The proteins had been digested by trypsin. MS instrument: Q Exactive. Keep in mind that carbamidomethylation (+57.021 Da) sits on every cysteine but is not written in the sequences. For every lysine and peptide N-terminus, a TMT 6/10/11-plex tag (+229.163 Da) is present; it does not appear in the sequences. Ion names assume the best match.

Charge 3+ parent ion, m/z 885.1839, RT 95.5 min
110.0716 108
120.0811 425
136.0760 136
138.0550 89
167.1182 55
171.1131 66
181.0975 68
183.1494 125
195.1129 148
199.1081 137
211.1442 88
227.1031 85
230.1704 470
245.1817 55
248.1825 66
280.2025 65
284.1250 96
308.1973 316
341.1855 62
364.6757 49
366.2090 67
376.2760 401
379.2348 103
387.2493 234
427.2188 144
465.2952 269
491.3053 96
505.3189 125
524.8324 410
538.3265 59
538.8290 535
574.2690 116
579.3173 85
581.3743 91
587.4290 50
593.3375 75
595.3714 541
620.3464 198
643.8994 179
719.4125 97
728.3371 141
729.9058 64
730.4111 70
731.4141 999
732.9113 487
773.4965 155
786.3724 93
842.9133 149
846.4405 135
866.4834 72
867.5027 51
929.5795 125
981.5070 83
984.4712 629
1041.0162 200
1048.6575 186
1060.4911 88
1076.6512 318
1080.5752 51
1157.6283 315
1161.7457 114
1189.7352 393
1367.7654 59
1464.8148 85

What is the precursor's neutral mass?
A neutral mass of 2652.530 Da follows from (m/z − 1.00728) × 3.

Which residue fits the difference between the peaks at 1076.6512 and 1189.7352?
A difference of 113.0840 is observed; it matches leucine or isoleucine (L/I), residue mass 113.0841.

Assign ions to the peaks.
376.2760  y1
505.3189  y2
731.4141  y4
366.2090  y4²⁺
846.4405  y5
1157.6283  y8
579.3173  y8²⁺
1367.7654  y10
1464.8148  y11
732.9113  y11²⁺
587.4290  b1
773.4965  b3
387.2493  b3²⁺
929.5795  b5
465.2952  b5²⁺
1076.6512  b6
538.8290  b6²⁺
1189.7352  b7
595.3714  b7²⁺
643.8994  b8²⁺
1048.6575  a6
1161.7457  a7
167.1182  internal PP-CO
171.1131  internal PT-CO
181.0975  internal PT-H2O
183.1494  internal LP-CO
195.1129  internal PP
199.1081  internal PT
211.1442  internal LP
227.1031  internal PE
308.1973  internal LPP
427.2188  internal PTLD
120.0811  imm. F
230.1704  cleaved tag

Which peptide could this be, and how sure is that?
KADVGFLPPLPTLDPEEK
Confidence: near certain, 99%
Runners-up: none found

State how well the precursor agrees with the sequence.
The deviation from the calculated m/z of 885.1855 is -1.8 ppm.

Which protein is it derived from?
Albumin domain-containing protein (AFM, A0ABI7XFI2), residues 130 to 147.